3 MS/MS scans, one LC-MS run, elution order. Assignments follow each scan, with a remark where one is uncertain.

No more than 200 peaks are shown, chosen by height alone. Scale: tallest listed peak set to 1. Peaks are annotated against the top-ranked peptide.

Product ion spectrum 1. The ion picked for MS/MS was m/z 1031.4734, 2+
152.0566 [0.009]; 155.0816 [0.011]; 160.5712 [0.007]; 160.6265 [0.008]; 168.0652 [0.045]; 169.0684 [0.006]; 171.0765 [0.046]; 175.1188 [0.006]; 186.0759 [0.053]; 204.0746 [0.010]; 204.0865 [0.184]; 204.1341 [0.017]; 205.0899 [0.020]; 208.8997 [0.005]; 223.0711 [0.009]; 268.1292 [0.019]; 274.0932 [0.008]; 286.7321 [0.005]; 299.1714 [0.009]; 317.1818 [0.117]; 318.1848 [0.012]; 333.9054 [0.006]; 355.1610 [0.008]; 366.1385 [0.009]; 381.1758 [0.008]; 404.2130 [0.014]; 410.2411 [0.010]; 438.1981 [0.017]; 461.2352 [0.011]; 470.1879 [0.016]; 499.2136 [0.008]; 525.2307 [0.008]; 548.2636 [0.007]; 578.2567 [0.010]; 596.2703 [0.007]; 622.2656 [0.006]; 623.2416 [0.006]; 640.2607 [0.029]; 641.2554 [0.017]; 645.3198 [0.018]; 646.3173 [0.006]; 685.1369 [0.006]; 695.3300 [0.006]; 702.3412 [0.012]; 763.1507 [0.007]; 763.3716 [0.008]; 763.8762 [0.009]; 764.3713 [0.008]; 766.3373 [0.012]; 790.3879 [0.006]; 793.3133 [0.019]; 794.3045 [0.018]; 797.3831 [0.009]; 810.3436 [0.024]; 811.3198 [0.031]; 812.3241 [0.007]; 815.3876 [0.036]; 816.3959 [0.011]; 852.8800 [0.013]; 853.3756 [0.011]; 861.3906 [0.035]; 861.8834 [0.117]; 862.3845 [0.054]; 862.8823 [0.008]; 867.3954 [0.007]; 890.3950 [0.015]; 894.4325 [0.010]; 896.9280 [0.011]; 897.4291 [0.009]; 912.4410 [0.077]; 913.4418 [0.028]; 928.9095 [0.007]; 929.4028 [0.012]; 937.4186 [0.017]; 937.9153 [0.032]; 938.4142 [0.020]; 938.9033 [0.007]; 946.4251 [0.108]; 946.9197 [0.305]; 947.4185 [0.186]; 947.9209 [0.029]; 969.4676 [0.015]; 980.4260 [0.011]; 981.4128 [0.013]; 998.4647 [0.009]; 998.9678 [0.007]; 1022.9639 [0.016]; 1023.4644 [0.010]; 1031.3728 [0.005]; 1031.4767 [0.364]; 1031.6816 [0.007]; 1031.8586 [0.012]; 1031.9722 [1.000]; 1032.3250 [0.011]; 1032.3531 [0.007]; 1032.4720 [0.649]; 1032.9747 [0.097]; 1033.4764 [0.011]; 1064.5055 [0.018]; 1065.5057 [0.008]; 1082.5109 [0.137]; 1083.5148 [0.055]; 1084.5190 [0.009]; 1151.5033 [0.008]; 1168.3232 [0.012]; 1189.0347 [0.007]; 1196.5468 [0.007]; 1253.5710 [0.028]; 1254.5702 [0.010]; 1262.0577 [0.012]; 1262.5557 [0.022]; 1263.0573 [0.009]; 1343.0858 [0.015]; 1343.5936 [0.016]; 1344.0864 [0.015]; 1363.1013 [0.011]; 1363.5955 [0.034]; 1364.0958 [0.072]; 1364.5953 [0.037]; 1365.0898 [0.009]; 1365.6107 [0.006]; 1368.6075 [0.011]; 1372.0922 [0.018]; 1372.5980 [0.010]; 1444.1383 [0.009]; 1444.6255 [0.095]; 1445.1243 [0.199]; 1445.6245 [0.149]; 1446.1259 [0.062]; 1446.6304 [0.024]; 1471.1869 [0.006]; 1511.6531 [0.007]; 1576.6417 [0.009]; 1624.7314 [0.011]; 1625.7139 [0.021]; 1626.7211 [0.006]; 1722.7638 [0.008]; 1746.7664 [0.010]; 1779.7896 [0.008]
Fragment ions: 204.1341 is y(2); 317.1818 is y(3); 404.2130 is y(4); 461.2352 is y(5); 548.2636 is y(6); 645.3198 is y(7); 702.3412 is y(8); 815.3876 is y(9); 912.4410 is y(10); 969.4676 is y(11); 1082.5109 is y(12); 1196.5468 is y(13); 1253.5710 is y(14); 1624.7314 is y(18); 861.3906 is y(19)^2; 946.4251 is y(21)^2; 695.3300 is b(8); 299.1714 is y(3)-18; 797.3831 is y(9)-18; 894.4325 is y(10)-18; 1064.5055 is y(12)-18; 852.8800 is y(19)-17^2; 937.4186 is y(21)-18^2; 937.9153 is y(21)-17^2; 1022.9639 is precursor-17^2; 1031.4767 is precursor^2; 268.1292 is int. P[+15.9949]GP; 355.1610 is int. PP[+15.9949]GS; 381.1758 is int. P[+15.9949]GPP[+15.9949]; 438.1981 is int. P[+15.9949]GPP[+15.9949]G; 499.2136 is int. P[+15.9949]GPSGS; 525.2307 is int. P[+15.9949]GPP[+15.9949]GS; 318.1848 is y(3) isotope; 646.3173 is y(7) isotope; 816.3959 is y(9) isotope; 853.3756 is y(19)-17^2 isotope; 913.4418 is y(10) isotope; 938.4142 is y(21)-17^2 isotope; 1023.4644 is precursor-17^2 isotope; 1065.5057 is y(12)-18 isotope; 1083.5148 is y(12) isotope; 1084.5190 is y(12) 2nd isotope; 1254.5702 is y(14) isotope
Suggested sequence: GLP[+15.9949]GPP[+15.9949]GSNGNP[+15.9949]GPP[+15.9949]GPSGSP[+15.9949]GK (more likely than not)

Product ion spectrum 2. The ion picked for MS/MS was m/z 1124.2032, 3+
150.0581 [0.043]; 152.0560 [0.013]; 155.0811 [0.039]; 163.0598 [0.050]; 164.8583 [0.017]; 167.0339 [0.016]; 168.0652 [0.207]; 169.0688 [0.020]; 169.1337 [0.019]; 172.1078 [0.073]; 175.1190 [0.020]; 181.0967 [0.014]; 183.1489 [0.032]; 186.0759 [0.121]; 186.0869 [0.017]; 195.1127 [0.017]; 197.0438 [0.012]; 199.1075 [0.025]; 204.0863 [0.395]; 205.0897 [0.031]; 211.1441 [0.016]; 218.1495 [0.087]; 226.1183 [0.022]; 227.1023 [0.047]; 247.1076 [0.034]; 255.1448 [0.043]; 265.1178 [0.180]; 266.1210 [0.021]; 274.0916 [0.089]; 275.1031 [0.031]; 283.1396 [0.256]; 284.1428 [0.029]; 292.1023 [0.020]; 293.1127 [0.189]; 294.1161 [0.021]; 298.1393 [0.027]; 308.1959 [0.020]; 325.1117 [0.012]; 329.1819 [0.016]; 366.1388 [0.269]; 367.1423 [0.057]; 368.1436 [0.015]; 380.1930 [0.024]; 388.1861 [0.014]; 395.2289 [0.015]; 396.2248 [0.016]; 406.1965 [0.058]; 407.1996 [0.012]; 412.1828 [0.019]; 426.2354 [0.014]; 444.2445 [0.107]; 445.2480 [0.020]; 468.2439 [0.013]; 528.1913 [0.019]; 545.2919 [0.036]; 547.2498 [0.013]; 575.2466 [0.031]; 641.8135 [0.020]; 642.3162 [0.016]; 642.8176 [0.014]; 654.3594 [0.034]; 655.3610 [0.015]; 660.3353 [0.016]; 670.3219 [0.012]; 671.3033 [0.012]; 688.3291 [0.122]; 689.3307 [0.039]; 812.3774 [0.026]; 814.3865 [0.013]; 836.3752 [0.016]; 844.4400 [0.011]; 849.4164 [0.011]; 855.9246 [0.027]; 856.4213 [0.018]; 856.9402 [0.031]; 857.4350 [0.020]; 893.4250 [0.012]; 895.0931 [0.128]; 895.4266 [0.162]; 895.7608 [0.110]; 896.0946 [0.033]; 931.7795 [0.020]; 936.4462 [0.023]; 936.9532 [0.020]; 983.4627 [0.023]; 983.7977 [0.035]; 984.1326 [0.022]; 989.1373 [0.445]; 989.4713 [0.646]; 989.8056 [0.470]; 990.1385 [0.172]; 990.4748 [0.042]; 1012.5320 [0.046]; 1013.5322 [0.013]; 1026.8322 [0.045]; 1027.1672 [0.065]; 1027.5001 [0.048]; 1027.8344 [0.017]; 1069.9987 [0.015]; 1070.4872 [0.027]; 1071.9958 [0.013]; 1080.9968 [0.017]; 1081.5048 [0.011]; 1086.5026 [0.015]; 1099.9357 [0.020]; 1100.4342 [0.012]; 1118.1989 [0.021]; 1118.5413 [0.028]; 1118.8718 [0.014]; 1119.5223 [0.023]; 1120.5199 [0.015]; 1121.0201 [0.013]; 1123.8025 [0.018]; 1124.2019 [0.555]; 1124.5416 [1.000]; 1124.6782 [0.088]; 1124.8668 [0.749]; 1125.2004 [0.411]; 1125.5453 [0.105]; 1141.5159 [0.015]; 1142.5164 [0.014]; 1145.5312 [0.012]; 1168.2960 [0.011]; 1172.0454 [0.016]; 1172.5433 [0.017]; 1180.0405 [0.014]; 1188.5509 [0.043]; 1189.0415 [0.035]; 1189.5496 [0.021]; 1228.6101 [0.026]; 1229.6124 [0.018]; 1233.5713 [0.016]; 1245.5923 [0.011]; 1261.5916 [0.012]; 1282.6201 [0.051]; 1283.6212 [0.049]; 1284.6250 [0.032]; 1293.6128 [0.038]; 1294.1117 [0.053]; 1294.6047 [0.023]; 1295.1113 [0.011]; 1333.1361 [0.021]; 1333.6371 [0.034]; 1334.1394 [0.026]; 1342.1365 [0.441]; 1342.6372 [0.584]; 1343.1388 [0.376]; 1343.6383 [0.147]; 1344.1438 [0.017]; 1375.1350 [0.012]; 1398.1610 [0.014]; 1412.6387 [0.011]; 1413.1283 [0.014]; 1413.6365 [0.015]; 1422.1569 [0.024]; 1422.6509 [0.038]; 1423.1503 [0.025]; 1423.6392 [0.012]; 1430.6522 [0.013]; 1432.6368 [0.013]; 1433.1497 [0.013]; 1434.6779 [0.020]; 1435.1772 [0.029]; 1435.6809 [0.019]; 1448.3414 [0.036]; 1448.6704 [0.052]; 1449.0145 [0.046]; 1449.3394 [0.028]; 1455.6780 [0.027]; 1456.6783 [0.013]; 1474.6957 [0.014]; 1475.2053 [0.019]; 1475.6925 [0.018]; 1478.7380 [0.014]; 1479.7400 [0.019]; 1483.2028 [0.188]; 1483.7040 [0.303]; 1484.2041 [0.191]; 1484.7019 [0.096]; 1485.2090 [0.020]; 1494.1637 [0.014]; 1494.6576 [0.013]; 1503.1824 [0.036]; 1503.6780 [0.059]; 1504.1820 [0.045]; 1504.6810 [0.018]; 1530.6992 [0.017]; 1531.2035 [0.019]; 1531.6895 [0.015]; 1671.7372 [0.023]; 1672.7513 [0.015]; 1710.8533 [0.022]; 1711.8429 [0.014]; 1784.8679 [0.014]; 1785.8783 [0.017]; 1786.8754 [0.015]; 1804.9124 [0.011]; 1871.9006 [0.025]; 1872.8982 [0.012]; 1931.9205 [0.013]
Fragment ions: 218.1495 is y(2); 444.2445 is y(4); 545.2919 is y(5); 844.4400 is y(8); 1012.5320 is y(10); 1228.6101 is y(12); 849.4164 is y(16)^2; 1784.8679 is y(17); 936.4462 is y(18)^2; 1080.9968 is y(21)^2; 1188.5509 is y(23)^2; 1293.6128 is y(25)^2; 1342.1365 is y(26)^2; 1434.6779 is y(28)^2; 1483.2028 is y(29)^2; 989.1373 is y(29)^3; 1026.8322 is y(30)^3; 293.1127 is b(2); 406.1965 is b(3); 688.3291 is b(6); 1071.9958 is b(20)^2; 1180.0405 is b(22)^2; 329.1819 is y(3)-18; 426.2354 is y(4)-18; 1333.1361 is y(26)-18^2; 1474.6957 is y(29)-17^2; 275.1031 is b(2)-18; 388.1861 is b(3)-18; 670.3219 is b(6)-18; 671.3033 is b(6)-17; 1455.6780 is b(28)-17^2; 265.1178 is a(2); 660.3353 is a(6); 1118.1989 is precursor-18^3; 1124.2019 is precursor^3; 226.1183 is int. PAG; 283.1396 is int. PGQ; 298.1393 is int. EPA; 308.1959 is int. PPL; 380.1930 is int. PGQP; 395.2289 is int. PPLS; 396.2248 is int. IPGQ; 468.2439 is int. PAGLE; 266.1210 is a(2) isotope; 284.1428 is int. PGQ isotope; 294.1161 is b(2) isotope; 407.1996 is b(3) isotope; 445.2480 is y(4) isotope; 689.3307 is b(6) isotope; 936.9532 is y(18)^2 isotope; 989.4713 is y(29)^3 isotope; 989.8056 is y(29)^3 2nd isotope; 990.1385 is y(29)^3 3rd isotope; 1013.5322 is y(10) isotope; 1027.1672 is y(30)^3 isotope; 1027.5001 is y(30)^3 2nd isotope; 1027.8344 is y(30)^3 3rd isotope; 1081.5048 is y(21)^2 isotope; 1118.5413 is precursor-18^3 isotope; 1118.8718 is precursor-18^3 2nd isotope; 1124.5416 is precursor^3 isotope; 1124.8668 is precursor^3 2nd isotope; 1125.2004 is precursor^3 3rd isotope; 1229.6124 is y(12) isotope; 1294.1117 is y(25)^2 isotope; 1294.6047 is y(25)^2 2nd isotope; 1295.1113 is y(25)^2 3rd isotope; 1333.6371 is y(26)-18^2 isotope; 1334.1394 is y(26)-18^2 2nd isotope; 1342.6372 is y(26)^2 isotope; 1343.1388 is y(26)^2 2nd isotope; 1343.6383 is y(26)^2 3rd isotope; 1435.1772 is y(28)^2 isotope; 1435.6809 is y(28)^2 2nd isotope; 1475.2053 is y(29)-17^2 isotope; 1483.7040 is y(29)^2 isotope; 1484.2041 is y(29)^2 2nd isotope; 1484.7019 is y(29)^2 3rd isotope; 1785.8783 is y(17) isotope; 1786.8754 is y(17) 2nd isotope
Suggested sequence: EYIPGQPPLSQSSDSSPTRN[+0.9840]SEPAGLETPEAK (highly likely)
Bonds covered: 16 of 31; Residues whose order the peaks leave open: E1-Y2, G5-Q6, P8-L9, S10-Q11, S12-D14, P17-N20, S21-E22, P23-A24, G25-E27, P29-E30, A31-K32

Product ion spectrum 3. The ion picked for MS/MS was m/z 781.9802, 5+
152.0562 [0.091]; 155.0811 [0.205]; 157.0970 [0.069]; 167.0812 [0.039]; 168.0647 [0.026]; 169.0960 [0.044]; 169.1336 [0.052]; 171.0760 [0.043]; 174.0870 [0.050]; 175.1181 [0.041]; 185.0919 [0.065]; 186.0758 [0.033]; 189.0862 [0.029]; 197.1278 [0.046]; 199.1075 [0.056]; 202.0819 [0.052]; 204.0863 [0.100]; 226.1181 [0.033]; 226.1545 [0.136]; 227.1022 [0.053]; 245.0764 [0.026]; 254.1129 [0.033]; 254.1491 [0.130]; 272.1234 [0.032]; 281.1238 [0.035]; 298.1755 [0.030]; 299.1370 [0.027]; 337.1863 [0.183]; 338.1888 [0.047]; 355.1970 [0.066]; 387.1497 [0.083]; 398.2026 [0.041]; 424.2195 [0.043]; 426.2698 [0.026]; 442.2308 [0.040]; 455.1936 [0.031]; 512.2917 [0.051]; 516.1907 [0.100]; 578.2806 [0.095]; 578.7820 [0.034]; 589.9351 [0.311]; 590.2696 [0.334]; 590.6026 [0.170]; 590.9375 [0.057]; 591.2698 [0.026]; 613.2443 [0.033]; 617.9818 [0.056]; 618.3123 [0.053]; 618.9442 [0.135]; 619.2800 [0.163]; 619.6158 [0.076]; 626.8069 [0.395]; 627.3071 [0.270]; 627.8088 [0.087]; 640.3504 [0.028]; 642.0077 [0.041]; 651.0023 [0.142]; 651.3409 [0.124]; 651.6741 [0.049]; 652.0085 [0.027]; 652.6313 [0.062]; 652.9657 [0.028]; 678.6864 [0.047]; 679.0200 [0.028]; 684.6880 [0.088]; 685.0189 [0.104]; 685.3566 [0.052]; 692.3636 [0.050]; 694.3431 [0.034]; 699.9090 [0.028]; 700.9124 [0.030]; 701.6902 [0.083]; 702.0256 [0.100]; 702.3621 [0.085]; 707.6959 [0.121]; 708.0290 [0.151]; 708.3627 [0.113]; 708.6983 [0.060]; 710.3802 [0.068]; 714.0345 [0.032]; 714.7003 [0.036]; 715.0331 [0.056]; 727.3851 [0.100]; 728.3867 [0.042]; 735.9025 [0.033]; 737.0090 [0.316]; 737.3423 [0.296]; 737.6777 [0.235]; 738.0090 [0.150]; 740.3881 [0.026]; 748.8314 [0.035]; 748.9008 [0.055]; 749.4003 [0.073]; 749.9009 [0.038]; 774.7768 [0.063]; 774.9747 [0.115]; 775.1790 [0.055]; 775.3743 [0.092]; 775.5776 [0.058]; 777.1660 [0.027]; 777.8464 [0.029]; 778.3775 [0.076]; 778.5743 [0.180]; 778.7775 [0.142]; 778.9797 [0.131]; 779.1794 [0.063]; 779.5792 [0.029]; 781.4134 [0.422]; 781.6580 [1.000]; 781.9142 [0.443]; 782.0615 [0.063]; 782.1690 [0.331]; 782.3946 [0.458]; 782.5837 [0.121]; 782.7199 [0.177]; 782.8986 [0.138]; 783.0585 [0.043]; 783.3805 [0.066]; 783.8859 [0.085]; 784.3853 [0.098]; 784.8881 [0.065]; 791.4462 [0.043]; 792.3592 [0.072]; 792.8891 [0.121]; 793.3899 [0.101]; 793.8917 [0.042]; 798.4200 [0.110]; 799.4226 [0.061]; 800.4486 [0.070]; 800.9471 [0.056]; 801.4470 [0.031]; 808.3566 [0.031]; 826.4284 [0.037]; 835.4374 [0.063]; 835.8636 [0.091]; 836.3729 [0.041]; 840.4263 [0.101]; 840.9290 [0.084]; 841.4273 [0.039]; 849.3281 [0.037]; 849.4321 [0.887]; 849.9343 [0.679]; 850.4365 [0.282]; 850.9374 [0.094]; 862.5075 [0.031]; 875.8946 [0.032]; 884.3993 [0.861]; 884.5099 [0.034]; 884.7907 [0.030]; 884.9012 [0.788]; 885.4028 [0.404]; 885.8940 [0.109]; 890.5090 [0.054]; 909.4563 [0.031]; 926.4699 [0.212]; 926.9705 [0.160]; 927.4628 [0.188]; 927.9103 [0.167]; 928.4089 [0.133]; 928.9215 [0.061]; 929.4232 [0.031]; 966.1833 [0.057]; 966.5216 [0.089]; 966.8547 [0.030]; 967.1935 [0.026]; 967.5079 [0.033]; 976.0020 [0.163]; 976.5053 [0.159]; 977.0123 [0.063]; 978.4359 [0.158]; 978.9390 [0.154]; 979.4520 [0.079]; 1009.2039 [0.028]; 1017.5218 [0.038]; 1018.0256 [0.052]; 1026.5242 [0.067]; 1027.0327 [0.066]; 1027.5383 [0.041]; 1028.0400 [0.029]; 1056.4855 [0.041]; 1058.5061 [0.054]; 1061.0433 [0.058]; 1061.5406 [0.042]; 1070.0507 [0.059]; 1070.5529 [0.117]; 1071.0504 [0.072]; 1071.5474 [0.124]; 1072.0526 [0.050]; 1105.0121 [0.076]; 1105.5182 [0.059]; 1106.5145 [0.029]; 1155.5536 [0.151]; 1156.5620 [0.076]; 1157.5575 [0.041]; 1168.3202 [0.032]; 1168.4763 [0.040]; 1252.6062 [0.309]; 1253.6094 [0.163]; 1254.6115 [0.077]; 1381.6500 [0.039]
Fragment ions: 175.1181 is y(1); 512.2917 is y(4); 640.3504 is y(5); 727.3851 is y(6); 798.4200 is y(7); 1058.5061 is y(9); 1155.5536 is y(10); 578.2806 is y(10)^2; 1252.6062 is y(11); 626.8069 is y(11)^2; 1381.6500 is y(12); 792.3592 is y(14)^2; 884.3993 is y(16)^2; 589.9351 is y(16)^3; 927.9103 is y(17)^2; 618.9442 is y(17)^3; 978.4359 is y(18)^2; 652.6313 is y(18)^3; 1056.4855 is y(20)^2; 1105.0121 is y(21)^2; 737.0090 is y(21)^3; 202.0819 is b(2); 299.1370 is b(3); 398.2026 is b(4); 808.3566 is b(7); 792.8891 is b(14)^2; 849.4321 is b(15)^2; 926.4699 is b(17)^2; 617.9818 is b(17)^3; 976.0020 is b(18)^2; 651.0023 is b(18)^3; 1026.5242 is b(19)^2; 684.6880 is b(19)^3; 1070.0507 is b(20)^2; 909.4563 is y(8)-18; 875.8946 is y(16)-17^2; 281.1238 is b(3)-18; 710.3802 is b(7)-98; 783.8859 is b(14)-18^2; 784.3853 is b(14)-17^2; 800.4486 is b(15)-98^2; 840.4263 is b(15)-18^2; 1017.5218 is b(19)-18^2; 1061.0433 is b(20)-18^2; 174.0870 is a(2); 778.3775 is precursor-18^5; 778.5743 is precursor-17^5; 155.0811 is int. PG; 157.0970 is int. GV; 167.0812 is int. SP-18; 169.1336 is int. PV-28; 171.0760 is int. TS-18; 185.0919 is int. SP; 189.0862 is int. TS; 197.1278 is int. PV; 199.1075 is int. PT; 227.1022 is int. EP; 245.0764 is int. DE; 254.1129 is int. SPS-18; 254.1491 is int. PGV; 272.1234 is int. SPS; 298.1755 is int. PVT; 355.1970 is int. PGVT; 387.1497 is int. PSSD; 426.2698 is int. PVTK; 442.2308 is int. PGVTS; 455.1936 is int. EPPM; 516.1907 is int. PSSDE; 613.2443 is int. PSSDEP; 578.7820 is y(10)^2 isotope; 590.2696 is y(16)^3 isotope; 590.6026 is y(16)^3 2nd isotope; 590.9375 is y(16)^3 3rd isotope; 618.3123 is b(17)^3 isotope; 619.2800 is y(17)^3 isotope; 619.6158 is y(17)^3 2nd isotope; 627.3071 is y(11)^2 isotope; 627.8088 is y(11)^2 2nd isotope; 651.3409 is b(18)^3 isotope; 651.6741 is b(18)^3 2nd isotope; 652.0085 is b(18)^3 3rd isotope; 652.9657 is y(18)^3 isotope; 685.0189 is b(19)^3 isotope; 685.3566 is b(19)^3 2nd isotope; 728.3867 is y(6) isotope; 737.3423 is y(21)^3 isotope; 737.6777 is y(21)^3 2nd isotope; 738.0090 is y(21)^3 3rd isotope; 778.7775 is precursor-17^5 isotope; 778.9797 is precursor-17^5 2nd isotope; 779.1794 is precursor-17^5 3rd isotope; 784.8881 is b(14)-17^2 isotope; 793.3899 is b(14)^2 isotope; 793.8917 is b(14)^2 2nd isotope; 799.4226 is y(7) isotope; 800.9471 is b(15)-98^2 isotope; 801.4470 is b(15)-98^2 2nd isotope; 840.9290 is b(15)-18^2 isotope; 841.4273 is b(15)-18^2 2nd isotope; 849.9343 is b(15)^2 isotope; 850.4365 is b(15)^2 2nd isotope; 850.9374 is b(15)^2 3rd isotope; 884.9012 is y(16)^2 isotope; 885.4028 is y(16)^2 2nd isotope; 926.9705 is b(17)^2 isotope; 928.4089 is y(17)^2 isotope; 976.5053 is b(18)^2 isotope; 977.0123 is b(18)^2 2nd isotope; 978.9390 is y(18)^2 isotope; 1018.0256 is b(19)-18^2 isotope; 1027.0327 is b(19)^2 isotope; 1027.5383 is b(19)^2 2nd isotope; 1028.0400 is b(19)^2 3rd isotope; 1061.5406 is b(20)-18^2 isotope; 1070.5529 is b(20)^2 isotope; 1071.0504 is b(20)^2 2nd isotope; 1071.5474 is b(20)^2 3rd isotope; 1105.5182 is y(21)^2 isotope; 1156.5620 is y(10) isotope; 1157.5575 is y(10) 2nd isotope; 1253.6094 is y(11) isotope; 1254.6115 is y(11) 2nd isotope
Suggested sequence: NSPVTKT[+79.9663]PPRDLPTIPGVTSPSSDEPPMEASQSHLR (about even); alternatively NSPVT[+79.9663]KTPPRDLPTIPGVTSPSSDEPPMEASQSHLR (less likely); alternatively NSPVTKTPPRDLPT[+79.9663]IPGVTSPSSDEPPMEASQSHLR (less likely)

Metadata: The proteins had been digested by trypsin. Ion dissociation was performed by HCD.